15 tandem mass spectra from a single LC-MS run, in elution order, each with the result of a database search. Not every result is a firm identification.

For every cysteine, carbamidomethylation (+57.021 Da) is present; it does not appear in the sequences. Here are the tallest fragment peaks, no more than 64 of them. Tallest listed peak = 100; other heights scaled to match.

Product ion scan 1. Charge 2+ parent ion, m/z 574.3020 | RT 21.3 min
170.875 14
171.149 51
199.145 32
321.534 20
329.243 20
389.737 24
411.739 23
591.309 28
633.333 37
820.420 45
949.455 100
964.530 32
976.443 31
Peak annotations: 171.15 a2; 199.15 b2; 591.31 y5; 820.42 y7; 949.46 y8
Call: VVETQSSLER
Match confidence: likely

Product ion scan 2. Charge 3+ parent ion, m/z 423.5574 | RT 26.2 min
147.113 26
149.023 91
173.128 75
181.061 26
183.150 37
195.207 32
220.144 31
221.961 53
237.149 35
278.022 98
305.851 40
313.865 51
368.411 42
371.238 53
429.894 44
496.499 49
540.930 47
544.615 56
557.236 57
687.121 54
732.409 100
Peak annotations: none
Call: no confident match

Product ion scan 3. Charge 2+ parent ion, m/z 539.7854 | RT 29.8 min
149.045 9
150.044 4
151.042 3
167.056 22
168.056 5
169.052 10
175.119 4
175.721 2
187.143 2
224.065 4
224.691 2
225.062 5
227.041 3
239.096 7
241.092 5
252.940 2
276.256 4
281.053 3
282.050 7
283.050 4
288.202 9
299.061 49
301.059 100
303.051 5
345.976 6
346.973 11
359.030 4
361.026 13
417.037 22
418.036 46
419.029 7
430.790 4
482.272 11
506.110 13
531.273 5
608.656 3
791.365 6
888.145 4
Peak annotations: none
Call: unidentified

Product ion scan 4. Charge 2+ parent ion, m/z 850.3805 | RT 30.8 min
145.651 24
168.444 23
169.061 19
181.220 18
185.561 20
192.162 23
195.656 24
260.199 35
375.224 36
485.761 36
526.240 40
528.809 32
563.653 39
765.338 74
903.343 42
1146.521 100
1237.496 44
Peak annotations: 260.20 y2; 375.22 y3; 765.34 b7; 1146.52 y11
Call: (pyro)-QSAFHPNPSSDSSDIK
Match confidence: possible

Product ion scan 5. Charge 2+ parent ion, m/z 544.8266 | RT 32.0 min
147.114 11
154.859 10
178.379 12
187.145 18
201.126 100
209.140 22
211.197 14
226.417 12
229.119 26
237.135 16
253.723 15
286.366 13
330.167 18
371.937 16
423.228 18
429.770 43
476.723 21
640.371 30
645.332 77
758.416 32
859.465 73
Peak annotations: none
Call: no confident match

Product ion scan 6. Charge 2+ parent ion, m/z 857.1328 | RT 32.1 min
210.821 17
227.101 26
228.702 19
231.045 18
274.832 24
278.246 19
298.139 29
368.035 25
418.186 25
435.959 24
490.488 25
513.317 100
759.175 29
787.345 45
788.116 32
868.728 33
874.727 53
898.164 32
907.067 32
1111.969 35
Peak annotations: none
Call: no reliable match

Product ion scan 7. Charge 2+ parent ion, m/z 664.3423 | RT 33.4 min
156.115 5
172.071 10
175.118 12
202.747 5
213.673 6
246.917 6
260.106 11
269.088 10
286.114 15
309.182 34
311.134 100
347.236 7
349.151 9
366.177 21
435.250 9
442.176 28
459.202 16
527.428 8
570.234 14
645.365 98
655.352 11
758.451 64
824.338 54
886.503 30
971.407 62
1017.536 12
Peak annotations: 175.12 y1; 260.11 internal QM; 311.13 b3; 435.25 y8-NH3++; 442.18 b4; 459.20 internal AQMQ; 570.23 b5; 645.37 y6; 758.45 y7; 886.50 y8; 1017.54 y9
Call: (pyro)-QAQMQIGGDIKR
Match confidence: probable
Precursor error: -1.0 ppm | Residues whose order the peaks leave open: Q1-Q3, G7-K11

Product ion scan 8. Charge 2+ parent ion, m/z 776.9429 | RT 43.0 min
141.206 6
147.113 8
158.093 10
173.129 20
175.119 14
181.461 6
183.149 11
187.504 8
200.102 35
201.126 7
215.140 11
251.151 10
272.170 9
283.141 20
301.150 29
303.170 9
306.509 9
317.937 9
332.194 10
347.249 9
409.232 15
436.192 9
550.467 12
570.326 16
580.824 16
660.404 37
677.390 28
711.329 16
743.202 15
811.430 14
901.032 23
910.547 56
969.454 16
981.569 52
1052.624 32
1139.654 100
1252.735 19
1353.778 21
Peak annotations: 158.09 y1-NH3; 175.12 y1; 200.10 b2; 215.14 internal TL; 251.15 internal HI; 283.14 b3-H2O; 301.15 b3; 570.33 y11++; 660.40 y6; 677.39 y13++; 910.55 y8; 981.57 y9; 1052.62 y10; 1139.65 y11; 1252.74 y12; 1353.78 y13
Call: AQTLSAAHISALLTR
Match confidence: confident
Precursor error: -1.3 ppm | Residues whose order the peaks leave open: A1-Q2, H8-I9, S10-T14

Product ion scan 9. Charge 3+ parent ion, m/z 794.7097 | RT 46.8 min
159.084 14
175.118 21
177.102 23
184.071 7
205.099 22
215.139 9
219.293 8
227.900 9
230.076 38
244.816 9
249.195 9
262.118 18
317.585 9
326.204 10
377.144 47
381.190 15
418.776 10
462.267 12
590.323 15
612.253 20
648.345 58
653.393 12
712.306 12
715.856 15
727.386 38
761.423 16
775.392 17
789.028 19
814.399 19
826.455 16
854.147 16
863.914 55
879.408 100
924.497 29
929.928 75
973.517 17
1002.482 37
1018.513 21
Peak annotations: none
Call: unknown

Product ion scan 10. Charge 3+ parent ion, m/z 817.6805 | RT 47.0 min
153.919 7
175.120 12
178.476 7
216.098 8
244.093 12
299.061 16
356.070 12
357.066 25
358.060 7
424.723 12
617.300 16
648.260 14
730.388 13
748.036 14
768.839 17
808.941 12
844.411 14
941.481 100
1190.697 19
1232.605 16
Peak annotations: none
Call: unknown

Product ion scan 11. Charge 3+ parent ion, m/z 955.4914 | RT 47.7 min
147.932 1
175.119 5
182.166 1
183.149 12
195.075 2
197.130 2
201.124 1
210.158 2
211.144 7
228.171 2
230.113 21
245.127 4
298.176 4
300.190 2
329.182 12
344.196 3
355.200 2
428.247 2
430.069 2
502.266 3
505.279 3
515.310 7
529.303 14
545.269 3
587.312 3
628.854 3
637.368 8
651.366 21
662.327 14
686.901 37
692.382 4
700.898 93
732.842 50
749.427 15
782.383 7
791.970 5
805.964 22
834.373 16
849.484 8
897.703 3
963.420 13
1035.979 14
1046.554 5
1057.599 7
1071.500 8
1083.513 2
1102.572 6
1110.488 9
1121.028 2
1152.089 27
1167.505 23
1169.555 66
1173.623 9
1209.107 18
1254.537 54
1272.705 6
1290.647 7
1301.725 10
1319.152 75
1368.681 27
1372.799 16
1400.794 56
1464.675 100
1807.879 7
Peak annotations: none
Call: unassigned

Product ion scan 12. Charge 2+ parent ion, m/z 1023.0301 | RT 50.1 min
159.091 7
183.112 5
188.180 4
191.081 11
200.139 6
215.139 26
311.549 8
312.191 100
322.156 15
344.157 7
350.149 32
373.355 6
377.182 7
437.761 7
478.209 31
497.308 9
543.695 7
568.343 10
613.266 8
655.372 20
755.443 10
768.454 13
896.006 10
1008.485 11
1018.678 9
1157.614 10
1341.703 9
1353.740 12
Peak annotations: none
Call: unidentified

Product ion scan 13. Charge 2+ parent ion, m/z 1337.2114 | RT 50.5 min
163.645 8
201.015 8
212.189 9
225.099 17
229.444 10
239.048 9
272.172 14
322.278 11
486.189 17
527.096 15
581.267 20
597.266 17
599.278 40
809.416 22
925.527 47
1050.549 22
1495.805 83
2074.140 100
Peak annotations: 225.10 b2; 272.17 y2; 486.19 b5; 581.27 b6-H2O; 599.28 b6; 809.42 b8; 925.53 y8; 1050.55 b10; 1495.81 y13
Call: HSSSSLPILQQPICSIPLGTWVPR
Match confidence: probable
Precursor error: -1.0 ppm | Residues whose order the peaks leave open: H1-S2, P7-I8, L9-Q10, P12-I16, P17-V22, P23-R24

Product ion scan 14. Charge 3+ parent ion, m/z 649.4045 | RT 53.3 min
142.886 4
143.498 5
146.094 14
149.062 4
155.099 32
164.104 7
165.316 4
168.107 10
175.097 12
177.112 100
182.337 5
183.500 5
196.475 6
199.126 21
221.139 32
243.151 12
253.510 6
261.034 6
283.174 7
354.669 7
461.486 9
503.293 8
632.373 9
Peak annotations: none
Call: none found

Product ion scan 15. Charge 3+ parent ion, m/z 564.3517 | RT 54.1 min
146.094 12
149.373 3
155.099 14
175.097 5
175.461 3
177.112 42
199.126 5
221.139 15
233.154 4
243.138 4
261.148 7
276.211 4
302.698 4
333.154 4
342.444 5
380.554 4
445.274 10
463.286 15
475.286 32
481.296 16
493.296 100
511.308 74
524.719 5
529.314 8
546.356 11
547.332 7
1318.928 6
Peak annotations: none
Call: not identified

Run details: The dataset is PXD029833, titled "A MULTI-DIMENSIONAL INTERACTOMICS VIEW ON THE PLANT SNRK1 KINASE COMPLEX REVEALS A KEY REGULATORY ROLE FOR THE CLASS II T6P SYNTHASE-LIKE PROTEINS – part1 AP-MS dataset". Sample from Arabidopsis thaliana. The protease here was trypsin.